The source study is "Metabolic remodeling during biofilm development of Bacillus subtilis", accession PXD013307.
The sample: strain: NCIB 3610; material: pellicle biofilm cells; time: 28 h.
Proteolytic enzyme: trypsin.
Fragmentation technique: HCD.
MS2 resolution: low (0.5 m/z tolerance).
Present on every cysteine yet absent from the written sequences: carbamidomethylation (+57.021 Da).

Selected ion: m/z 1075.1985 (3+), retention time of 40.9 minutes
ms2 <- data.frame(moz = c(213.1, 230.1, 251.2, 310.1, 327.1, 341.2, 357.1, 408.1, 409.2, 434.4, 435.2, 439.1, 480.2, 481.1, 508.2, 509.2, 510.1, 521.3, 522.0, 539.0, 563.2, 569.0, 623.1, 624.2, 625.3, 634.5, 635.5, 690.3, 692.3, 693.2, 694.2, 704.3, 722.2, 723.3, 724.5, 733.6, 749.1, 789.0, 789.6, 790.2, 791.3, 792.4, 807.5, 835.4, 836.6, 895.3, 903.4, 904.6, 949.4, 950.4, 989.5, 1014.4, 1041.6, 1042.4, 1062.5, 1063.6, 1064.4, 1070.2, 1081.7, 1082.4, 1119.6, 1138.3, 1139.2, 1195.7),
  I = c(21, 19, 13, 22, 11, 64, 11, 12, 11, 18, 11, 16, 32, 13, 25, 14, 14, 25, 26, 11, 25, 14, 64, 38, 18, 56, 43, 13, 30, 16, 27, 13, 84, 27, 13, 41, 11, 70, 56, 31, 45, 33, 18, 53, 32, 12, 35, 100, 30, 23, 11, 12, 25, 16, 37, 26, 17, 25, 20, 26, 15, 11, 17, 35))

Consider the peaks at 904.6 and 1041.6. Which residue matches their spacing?
That is a gap of 137.0, so it matches histidine (H) (residue mass 137.1).

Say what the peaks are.
y4 563.2; y5 +E 692.3; y6 +V 791.3; y7 +I 904.6; y8 +H 1041.6; y8^2+ 521.3; y10^2+ +PE 634.5; y15^2+ 903.4; y19^2+ 1081.7; y20^2+ +L 1138.3; b5 508.2; b6 +D 623.1; b7 +V 722.2; b8 +I 835.4; b9 +N 949.4; b10 +L 1062.5; b11 +G 1119.6; b7-H2O 704.3; y5 iso1 693.2; b7 iso1 723.3; b9 iso1 950.4; y8 iso1 1042.4; b10 iso1 1063.6

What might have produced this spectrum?
LAEGHDVINLGQGNPDQPTPEHIVEEMKR (very high)

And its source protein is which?
L-glutamine--4-(methylsulfanyl)-2-oxobutanoate aminotransferase (mtnE, O31665), residues 28 to 56.

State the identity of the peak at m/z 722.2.
m/z 722.2 is assigned as b7, that is, the first 7 residues (LAEGHDV), charge 1+.